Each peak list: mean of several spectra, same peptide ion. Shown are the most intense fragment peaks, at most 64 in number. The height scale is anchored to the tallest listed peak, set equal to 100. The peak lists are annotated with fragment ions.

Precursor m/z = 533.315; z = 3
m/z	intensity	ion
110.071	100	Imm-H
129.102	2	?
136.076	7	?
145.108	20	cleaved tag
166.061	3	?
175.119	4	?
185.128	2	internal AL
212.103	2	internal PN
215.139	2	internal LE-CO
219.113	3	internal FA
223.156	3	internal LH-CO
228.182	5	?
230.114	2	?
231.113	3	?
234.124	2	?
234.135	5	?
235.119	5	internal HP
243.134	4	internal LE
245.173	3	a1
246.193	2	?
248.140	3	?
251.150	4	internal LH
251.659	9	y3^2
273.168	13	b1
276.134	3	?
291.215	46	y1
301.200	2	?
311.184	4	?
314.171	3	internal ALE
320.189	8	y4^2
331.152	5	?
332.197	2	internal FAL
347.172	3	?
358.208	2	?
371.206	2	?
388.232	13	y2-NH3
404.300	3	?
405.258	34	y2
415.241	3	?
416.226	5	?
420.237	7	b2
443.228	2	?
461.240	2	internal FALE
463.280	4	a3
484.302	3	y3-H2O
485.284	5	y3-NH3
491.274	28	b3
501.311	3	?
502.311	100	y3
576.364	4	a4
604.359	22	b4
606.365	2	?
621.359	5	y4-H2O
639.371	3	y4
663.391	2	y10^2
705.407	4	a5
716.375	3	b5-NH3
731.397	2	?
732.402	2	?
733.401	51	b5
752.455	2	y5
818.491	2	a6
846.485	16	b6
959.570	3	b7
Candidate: (+144.10)-QFALEILHPNK(+144.10) 0.99
Calculated mass: 1596.9231 Da
Bonds covered: 10 of 10

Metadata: The biological source of the sample is Plasmodium falciparum. Fragmented using HCD.